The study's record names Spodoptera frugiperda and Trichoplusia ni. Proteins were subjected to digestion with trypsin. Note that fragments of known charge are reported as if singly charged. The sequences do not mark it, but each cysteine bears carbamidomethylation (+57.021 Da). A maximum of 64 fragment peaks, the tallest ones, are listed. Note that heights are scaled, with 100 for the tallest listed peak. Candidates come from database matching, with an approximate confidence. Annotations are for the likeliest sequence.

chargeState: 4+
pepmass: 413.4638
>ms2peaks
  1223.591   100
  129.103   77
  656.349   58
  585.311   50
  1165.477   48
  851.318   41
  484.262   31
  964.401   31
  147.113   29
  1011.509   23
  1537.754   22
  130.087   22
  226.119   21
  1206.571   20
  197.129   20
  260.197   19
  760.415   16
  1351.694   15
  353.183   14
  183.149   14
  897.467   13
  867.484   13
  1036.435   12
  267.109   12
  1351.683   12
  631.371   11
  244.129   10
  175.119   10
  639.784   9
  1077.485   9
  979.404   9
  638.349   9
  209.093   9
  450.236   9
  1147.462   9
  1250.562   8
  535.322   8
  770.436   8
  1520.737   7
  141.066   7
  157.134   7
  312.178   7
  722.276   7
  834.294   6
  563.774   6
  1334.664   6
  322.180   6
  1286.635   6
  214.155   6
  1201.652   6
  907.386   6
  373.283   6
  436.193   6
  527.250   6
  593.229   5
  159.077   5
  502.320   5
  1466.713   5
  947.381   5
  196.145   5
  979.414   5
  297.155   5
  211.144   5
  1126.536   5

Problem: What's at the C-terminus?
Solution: Residue: lysine (K).

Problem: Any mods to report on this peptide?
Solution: No.

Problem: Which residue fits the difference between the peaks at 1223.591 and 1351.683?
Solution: Difference 128.092, in line with lysine (K) (residue mass 128.095).

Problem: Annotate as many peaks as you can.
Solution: y1 (147.113), y2 (260.197), y3 (373.283), y4 (502.320), y5 (631.371), y6 (760.415), y7 (897.467), y8 (1011.509), y9 (1126.536), y9 2+ (563.774), y10 (1223.591), y11 (1351.683), y12 (1466.713), y13 (1537.754), b11 2+ (639.784), y1-H2O (129.103), y1-NH3 (130.087), y10-NH3 (1206.571), y11-NH3 (1334.664), y13-NH3 (1520.737), a2 (157.134), internal-PDNHE (593.229), internal-PDNHEE (722.276)

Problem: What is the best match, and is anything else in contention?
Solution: IADKPDNHEEEILK (confidence 99%)

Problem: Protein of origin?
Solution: CCA tRNA nucleotidyltransferase 1, mitochondrial-like (LOC113506729, A0A7E5WYV7, Trichoplusia ni), residues 226 to 239; number of other genes with the same peptide: 1.